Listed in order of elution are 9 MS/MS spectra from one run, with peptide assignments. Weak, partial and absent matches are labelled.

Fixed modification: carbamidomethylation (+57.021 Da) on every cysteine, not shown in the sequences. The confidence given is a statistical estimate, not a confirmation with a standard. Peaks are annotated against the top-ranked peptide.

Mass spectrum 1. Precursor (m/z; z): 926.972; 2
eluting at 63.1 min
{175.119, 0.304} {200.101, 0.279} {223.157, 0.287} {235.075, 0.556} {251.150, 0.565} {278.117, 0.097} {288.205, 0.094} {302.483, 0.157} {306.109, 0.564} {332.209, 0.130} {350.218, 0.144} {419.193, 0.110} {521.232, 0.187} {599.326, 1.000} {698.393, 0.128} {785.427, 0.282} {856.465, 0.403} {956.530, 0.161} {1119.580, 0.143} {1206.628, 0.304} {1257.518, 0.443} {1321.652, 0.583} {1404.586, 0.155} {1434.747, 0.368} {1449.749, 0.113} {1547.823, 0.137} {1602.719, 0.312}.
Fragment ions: y5 (599.326); b3 (306.109); b2 (235.075); y8 (856.465); y1 (175.119); y7 (785.427); int(AQ) (200.101); y6 (698.393); b4 (419.193); a3 (278.117)
ID: M(ox)SALLDSYVASVPAQQR as its M+1 isotope - secure

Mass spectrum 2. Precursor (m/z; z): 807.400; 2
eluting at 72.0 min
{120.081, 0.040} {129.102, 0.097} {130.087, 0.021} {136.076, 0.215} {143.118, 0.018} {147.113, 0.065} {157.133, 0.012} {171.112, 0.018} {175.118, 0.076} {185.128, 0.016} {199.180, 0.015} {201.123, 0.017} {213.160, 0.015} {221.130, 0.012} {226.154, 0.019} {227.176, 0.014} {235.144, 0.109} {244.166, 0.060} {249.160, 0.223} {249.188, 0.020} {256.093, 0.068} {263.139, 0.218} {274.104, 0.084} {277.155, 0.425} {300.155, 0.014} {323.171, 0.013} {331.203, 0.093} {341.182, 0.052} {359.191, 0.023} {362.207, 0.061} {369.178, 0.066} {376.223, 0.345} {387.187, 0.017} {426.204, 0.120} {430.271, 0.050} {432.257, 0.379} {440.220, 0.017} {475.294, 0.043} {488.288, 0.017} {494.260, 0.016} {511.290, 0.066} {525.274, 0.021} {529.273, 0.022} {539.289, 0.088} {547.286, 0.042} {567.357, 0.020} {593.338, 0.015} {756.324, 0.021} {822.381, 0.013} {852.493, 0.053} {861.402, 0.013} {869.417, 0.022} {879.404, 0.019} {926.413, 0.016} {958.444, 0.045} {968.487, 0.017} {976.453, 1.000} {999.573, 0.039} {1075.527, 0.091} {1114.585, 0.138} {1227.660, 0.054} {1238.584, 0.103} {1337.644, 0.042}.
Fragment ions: y10 (976.453); b2 (277.155); y4 (432.257); b3 (376.223); a2 (249.160); int(VY) (263.139); Y immonium (136.076); int(VY-CO) (235.144); y12 (1238.584); y11 (1075.527); b4 (539.289); y1 (175.118); a4 (511.290); int(VYV) (362.207); y10-H2O (958.444); int(LVYV) (475.294); y5 (547.286); y13 (1337.644); y5-H2O (529.273); y9 (879.404); int(GI-CO) (143.118); int(GI) (171.112); int(IS) (201.123); int(LV) (213.160); y8 (822.381); y9-H2O (861.402)
ID: YLVYVPGGSMN(deam)GISR - probable

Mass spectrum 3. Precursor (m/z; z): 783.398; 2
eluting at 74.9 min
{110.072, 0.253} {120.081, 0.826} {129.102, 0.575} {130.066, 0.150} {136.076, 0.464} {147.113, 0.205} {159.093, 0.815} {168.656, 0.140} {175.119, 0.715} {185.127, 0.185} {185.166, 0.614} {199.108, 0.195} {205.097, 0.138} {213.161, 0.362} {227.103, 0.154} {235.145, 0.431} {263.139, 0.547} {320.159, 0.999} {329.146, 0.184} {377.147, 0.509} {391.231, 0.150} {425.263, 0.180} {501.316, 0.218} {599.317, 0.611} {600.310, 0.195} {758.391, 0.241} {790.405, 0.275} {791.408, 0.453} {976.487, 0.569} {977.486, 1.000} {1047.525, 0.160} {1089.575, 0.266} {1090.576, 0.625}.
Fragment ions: y9 isotope (977.486); F immonium (120.081); W immonium (159.093); y1 (175.119); y10 isotope (1090.576); y6-NH3 (599.317); y9 (976.487); b4 (377.147); y8 isotope (791.408); y8 (790.405); y10 (1089.575); y5 (501.316); int(GGDV) (329.146); b2 (205.097)
ID: FGGDVLWSSDAGVVR as its M+1 isotope - secure

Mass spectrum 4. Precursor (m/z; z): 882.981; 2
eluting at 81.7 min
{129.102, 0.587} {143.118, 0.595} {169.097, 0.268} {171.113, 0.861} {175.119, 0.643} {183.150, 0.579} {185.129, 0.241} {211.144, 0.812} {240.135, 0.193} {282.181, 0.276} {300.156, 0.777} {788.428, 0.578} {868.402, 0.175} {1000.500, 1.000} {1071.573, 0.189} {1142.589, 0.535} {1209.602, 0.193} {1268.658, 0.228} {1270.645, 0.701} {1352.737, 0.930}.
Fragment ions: y9 (1000.500); b2 (171.113); int(LP) (211.144); b3 (300.156); y1 (175.119); a2 (143.118); int(LP-CO) (183.150); y7 (788.428); y11 (1142.589); int(PIA) (282.181); int(AP) (169.097); int(IA) (185.129); int(AAP) (240.135)
ID: GLELPIAAPN(deam)SQGELVR - probable

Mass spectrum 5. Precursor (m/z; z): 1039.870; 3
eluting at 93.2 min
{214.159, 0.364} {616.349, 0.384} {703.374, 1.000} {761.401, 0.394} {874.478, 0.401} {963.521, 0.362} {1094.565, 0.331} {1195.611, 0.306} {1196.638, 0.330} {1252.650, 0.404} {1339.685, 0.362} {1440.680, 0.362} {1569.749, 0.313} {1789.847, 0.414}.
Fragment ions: y7 (703.374); y12 (1252.650); b8 (874.478); b7 (761.401); y6 (616.349); y9 (963.521); y13 (1339.685); y10 (1094.565); y11 (1195.611)
ID: IAPHENVIAGNVIGYGATSGTMFISGVVGER as its M+1 isotope - probable

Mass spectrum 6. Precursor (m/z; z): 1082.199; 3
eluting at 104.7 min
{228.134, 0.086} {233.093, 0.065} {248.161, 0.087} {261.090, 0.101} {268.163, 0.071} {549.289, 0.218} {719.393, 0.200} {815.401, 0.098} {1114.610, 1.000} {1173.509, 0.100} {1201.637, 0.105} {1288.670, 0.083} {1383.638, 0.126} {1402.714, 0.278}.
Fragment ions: y11 (1114.610); y14 (1402.714); y5 (549.289); y7 (719.393); b14 (1383.638); y12 (1201.637); int(ME) (261.090); b12 (1173.509); b8 (815.401); y2 (248.161); b3 (228.134); y13 (1288.670); int(GPL) (268.163); int(ME-CO) (233.093)
ID: VAGVDMLEGEDGPLVMEVNSSPGLQGIETATK as its M+1 isotope - probable

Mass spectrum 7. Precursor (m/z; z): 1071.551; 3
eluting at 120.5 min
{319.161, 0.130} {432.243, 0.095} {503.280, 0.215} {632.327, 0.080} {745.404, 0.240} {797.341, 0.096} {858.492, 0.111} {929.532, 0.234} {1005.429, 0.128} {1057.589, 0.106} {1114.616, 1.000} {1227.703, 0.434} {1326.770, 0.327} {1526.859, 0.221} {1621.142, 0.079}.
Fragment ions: y11 (1114.616); y12 (1227.703); y13 (1326.770); y7 (745.404); y9 (929.532); y15 (1526.859); y5 (503.280); y3 (319.161); b10 (1005.429); y8 (858.492); y10 (1057.589); b8 (797.341); y4 (432.243); y6 (632.327)
ID: ASGDTHIDAHHTVEDVSIVLGQAILEALGDK as its M+1 isotope - probable

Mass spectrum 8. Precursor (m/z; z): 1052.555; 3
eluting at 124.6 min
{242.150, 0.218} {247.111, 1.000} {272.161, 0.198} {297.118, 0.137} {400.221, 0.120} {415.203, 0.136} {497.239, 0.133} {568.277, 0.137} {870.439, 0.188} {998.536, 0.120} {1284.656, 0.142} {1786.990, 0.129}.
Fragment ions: y2 (247.111); int(LQ) (242.150); b3 (272.161); y8 (870.439); b6-NH3 (568.277); y4 (415.203); b5-NH3 (497.239); b11 (998.536); b4 (400.221)
ID: SALQNAASIAALFLTTEAVVADKPEKTPAPM - uncertain

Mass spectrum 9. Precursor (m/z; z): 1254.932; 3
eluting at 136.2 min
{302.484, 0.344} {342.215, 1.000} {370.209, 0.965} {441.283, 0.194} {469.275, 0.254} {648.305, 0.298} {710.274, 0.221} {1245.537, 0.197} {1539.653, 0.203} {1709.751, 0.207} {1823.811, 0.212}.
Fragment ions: a4 (342.215); b4 (370.209); b5 (469.275); y6 (710.274); y16 (1823.811); y15 (1709.751); y13 (1539.653); y11 (1245.537); a5 (441.283)
ID: AANIVFDDAPIDQAVEGIVNGIFFNQGHVCCAGSR as its M+1 isotope - uncertain

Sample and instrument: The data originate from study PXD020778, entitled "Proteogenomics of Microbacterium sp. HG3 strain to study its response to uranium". Organism of origin: Microbacterium sp. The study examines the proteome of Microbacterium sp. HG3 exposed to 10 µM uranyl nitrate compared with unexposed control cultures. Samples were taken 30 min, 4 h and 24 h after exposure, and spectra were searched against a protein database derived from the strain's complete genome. Sample details: strain: HG3. The peptides come from proteins digested with trypsin. Mass spectrometer used: Q Exactive HF.